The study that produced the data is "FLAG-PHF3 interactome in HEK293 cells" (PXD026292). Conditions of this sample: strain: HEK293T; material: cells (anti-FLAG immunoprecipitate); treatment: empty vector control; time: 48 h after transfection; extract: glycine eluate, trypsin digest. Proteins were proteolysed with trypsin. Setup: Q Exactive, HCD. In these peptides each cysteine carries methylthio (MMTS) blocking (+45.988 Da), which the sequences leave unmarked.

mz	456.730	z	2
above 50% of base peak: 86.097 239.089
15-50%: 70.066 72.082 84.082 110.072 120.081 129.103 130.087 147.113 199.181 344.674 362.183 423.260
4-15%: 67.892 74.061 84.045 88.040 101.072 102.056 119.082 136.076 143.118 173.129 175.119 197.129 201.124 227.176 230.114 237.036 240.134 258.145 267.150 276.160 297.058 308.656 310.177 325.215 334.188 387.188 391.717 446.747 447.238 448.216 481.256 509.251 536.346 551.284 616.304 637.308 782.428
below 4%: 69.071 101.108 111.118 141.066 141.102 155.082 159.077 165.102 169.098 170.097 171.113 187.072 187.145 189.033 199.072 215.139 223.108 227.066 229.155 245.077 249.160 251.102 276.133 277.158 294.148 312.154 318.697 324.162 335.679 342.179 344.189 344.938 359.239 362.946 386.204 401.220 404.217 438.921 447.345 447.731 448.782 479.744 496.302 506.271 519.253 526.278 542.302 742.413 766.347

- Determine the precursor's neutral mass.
  M = (m/z − 1.00728) × 2 = 911.445 Da.

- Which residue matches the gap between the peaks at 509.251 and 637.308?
  A difference of 128.057 is observed; it matches glutamine (Q), residue mass 128.059.

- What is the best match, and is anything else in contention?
  (-17.03)-QLHFQEK - near certain

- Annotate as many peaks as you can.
  - 84.045: a1+
- 84.082: Imm-K-NH3
- 86.097: Imm-L/I
- 101.072: Imm-Q
- 101.108: Imm-K
- 102.056: Imm-E
- 110.072: Imm-H
- 120.081: Imm-F
- 129.103: y1-H2O+
- 130.087: y1-NH3+
- 147.113: y1+
- 197.129: a2+
- 258.145: y2-H2O+
- 276.133: int. FQ
- 276.160: y2+
- 334.188: a3+
- 344.674: y5++
- 362.183: b3+
- 386.204: y3-H2O+
- 387.188: y3-NH3+
- 401.220: y6++
- 404.217: y3+
- 447.731: parent-H2O++
- 448.216: parent-NH3++
- 481.256: a4+
- 509.251: b4+
- 526.278: int. LHFQ
- 551.284: y4+
- 637.308: b5+
- 766.347: b6+

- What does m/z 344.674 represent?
  The annotation at m/z 344.674 is y5++, which stands for the last 5 residues (HFQEK), charge 2+.